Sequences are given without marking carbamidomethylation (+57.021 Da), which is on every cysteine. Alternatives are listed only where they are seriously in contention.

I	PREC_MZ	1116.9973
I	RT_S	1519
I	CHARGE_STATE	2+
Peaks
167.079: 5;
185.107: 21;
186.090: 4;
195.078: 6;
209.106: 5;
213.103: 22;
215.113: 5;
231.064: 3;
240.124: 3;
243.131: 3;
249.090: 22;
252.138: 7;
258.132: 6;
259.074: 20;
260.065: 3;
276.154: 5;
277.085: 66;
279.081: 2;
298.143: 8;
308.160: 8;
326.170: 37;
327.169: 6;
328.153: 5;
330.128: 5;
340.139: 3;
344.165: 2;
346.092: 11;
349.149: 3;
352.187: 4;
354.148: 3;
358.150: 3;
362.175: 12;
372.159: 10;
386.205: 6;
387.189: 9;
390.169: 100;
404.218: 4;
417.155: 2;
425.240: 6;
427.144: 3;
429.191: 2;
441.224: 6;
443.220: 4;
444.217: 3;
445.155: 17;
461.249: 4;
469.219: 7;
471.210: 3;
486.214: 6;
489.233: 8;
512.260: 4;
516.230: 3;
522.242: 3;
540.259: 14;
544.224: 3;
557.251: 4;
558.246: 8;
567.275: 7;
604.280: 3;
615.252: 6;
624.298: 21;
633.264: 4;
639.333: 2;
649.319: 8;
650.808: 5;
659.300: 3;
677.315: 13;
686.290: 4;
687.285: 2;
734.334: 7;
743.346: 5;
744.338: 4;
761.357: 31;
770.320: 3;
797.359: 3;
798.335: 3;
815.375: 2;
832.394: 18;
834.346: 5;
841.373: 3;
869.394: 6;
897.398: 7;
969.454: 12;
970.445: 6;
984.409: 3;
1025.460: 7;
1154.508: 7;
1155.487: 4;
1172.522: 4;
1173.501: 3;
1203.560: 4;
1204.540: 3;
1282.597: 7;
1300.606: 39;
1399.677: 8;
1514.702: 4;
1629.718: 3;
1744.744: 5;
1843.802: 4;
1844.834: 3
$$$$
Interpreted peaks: 276.154: y2 +EK | 404.218: y3 +Q | 567.275: y4 +Y | 624.298: y5 +G | 761.357: y6 +H | 832.394: y7 +A | 969.454: y8 +H | 1203.560: y10 +SF | 1300.606: y11 +P | 650.808: y11^2 | 1399.677: y12 +V | 1514.702: y13 +D | 1629.718: y14 +D | 815.375: y14^2 | 1744.744: y15 +D | 1843.802: y16 +V | 277.085: b2 +M[Oxidation]E | 390.169: b3 +I | 489.233: b4 +V | 386.205: y3-18 | 387.189: y3-17 | 743.346: y6-18 | 744.338: y6-17 | 1282.597: y11-18 | 970.445: y17-17^2 | 259.074: b2-18 | 326.170: b3-64 | 372.159: b3-18 | 425.240: b4-64 | 770.320: b7-64 | 869.394: b8-64 | 249.090: a2 | 362.175: a3 | 243.131: int(EI) | 330.128: int(VDD) | 349.149: int(GYQ) | 358.150: int(HGY) | 429.191: int(AHGY) | 445.155: int(VDDD) | 469.219: int(PSFH) | 540.259: int(PSFHA) | 677.315: int(PSFHAH)
Candidate: M[Oxidation]EIVDDDVPSFHAHGYQEK, firm
Elemental formula: C97H141N25O34S; Share of listed intensity explained: 66%; Bonds covered: 15 of 18; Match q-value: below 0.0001; From protein: Beta-crystallin B2 (Crybb2, P62696); Residues: 122-140; Taxon: Mus musculus

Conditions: The sample was sourced from Mus musculus. Sample details: strain: C57BL/6J; material: retina; extract: global proteome (no glycan enrichment). Proteolytic enzyme: trypsin. Instrument | LTQ Orbitrap Velos.